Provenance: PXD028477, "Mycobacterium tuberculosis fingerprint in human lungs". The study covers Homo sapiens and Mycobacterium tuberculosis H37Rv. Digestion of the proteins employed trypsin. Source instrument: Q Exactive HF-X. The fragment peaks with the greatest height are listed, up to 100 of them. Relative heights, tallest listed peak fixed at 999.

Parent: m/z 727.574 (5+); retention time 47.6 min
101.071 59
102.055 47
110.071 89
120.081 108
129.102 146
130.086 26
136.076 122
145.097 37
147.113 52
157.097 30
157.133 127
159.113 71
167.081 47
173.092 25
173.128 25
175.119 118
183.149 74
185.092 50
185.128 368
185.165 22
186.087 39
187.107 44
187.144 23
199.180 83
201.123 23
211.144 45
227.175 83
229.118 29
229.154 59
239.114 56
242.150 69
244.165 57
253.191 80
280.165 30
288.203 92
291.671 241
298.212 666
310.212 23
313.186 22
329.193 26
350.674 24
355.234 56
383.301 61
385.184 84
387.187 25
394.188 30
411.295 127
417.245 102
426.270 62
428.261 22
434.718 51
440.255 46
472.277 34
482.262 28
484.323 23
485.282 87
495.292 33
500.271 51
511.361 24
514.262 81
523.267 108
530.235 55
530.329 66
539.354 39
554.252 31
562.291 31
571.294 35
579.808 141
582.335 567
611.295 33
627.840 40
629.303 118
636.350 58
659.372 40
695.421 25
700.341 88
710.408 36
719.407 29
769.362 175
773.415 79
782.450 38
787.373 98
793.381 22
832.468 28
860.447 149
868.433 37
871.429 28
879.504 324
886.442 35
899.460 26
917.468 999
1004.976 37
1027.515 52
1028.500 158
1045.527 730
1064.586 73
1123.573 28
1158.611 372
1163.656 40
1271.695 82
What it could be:
- HTFSGVASVESSSGEAFHVGK(+58.01)TPIVGQPSIPGGPVR (0.30)
Neutral mass: 3632.834 Da
Ions assigned:
- y1+, 175.12
- y4+, 428.26
- y5+, 485.28
- y6+, 582.34
- y6++, 291.67
- y7+, 695.42
- y8+, 782.45
- y9+, 879.50
- y9++, 440.26
- y11+, 1064.59
- y12+, 1163.66
- b2+, 239.11
- b5+, 530.24
- b6+, 629.30
- b7+, 700.34
- b7++, 350.67
- b8+, 787.37
- b8++, 394.19
- b9+, 886.44
- b6-H2O+, 611.30
- b8-H2O+, 769.36
- b8-H2O++, 385.18
- b9-H2O+, 868.43
- b9-H2O++, 434.72
- int PIV, 310.21
- int ASVE, 387.19
- int PIVGQ, 495.29
- immonium Q, 101.07
- immonium E, 102.06
- immonium H, 110.07
- immonium F, 120.08